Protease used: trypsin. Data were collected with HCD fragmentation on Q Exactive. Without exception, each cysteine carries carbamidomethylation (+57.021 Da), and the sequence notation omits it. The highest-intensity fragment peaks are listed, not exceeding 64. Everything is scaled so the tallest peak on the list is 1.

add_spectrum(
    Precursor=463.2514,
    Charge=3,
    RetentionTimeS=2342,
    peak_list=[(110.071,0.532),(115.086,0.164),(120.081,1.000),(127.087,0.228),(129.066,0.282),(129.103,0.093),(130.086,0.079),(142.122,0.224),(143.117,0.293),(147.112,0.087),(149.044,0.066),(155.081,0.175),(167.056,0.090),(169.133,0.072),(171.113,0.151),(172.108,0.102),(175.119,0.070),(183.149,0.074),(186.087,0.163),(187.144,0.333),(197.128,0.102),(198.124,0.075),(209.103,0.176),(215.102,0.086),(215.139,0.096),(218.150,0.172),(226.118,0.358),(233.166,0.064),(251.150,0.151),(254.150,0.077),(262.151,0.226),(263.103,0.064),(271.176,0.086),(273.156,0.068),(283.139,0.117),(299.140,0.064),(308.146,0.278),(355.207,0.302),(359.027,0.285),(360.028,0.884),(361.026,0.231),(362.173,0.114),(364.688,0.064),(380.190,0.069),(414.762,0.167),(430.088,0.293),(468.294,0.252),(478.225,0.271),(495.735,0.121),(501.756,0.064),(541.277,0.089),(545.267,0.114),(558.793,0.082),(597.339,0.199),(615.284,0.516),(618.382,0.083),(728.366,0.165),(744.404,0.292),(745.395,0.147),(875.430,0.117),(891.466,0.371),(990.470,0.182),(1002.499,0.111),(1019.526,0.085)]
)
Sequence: ITGPQFFELHAK (99%)
Chemical formula: C66H98N16O17
Precursor error: +2.0 ppm
Intensity explained: 37%
Cleavages seen: 10 of 11
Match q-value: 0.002
Measured neutral mass: 1386.732 Da
Specificity: one end was not made by the enzyme
Residues whose order the peaks leave open: I1-T2
Fragment annotation: 110.071 (Imm-H); 120.081 (Imm-F); 129.103 (y1-H2O); 130.086 (y1-NH3); 147.112 (y1); 187.144 (a2); 197.128 (b2-H2O); 215.139 (b2); 218.150 (y2); 254.150 (b3-H2O); 283.139 (internal GPQ); 355.207 (y3); 380.190 (internal ELH); 468.294 (y4); 501.756 (y8-NH3++); 558.793 (y9++); 597.339 (y5); 744.404 (y6); 891.466 (y7); 1002.499 (y8-NH3); 1019.526 (y8)